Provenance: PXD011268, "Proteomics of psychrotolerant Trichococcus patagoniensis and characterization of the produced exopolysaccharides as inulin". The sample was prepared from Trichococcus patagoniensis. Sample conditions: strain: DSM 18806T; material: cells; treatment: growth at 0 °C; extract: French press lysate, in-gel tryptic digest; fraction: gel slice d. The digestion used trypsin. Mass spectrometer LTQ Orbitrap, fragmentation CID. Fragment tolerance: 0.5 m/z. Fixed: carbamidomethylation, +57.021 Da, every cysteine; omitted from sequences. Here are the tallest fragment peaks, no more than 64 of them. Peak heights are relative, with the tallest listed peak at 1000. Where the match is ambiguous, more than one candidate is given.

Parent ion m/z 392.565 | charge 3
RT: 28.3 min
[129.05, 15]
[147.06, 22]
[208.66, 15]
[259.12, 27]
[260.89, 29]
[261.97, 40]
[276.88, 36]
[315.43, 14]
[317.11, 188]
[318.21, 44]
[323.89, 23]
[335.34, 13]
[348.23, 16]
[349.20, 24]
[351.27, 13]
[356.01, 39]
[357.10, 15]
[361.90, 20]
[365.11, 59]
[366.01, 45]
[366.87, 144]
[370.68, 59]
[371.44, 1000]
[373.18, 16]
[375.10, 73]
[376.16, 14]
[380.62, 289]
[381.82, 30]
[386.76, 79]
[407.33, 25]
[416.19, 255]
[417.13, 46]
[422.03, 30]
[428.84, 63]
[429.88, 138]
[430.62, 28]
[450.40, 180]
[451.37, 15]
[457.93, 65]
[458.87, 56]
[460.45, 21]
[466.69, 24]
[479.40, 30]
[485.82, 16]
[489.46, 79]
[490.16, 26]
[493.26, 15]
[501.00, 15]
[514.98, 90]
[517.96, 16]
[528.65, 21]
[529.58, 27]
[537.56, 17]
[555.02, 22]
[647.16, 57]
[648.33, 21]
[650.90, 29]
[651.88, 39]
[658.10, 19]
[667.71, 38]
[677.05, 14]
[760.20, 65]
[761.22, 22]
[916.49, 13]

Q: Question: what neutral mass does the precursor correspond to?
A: (m/z − 1.00728) × 3 = 1174.673 Da.

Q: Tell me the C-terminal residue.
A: Lysine, written K.

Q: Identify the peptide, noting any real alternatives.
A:
#1 M[+15.9949]ELKELVGLK: near certain

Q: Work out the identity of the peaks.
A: 147.06 y1, 276.88 b2, 317.11 y3, 371.44 b6-H2O++, 380.62 b6++, 416.19 y4, 417.13 y4 13C, 429.88 b7++, 450.40 y8++, 514.98 y9++, 647.16 b5, 648.33 b5 13C, 760.20 b6, 761.22 b6 13C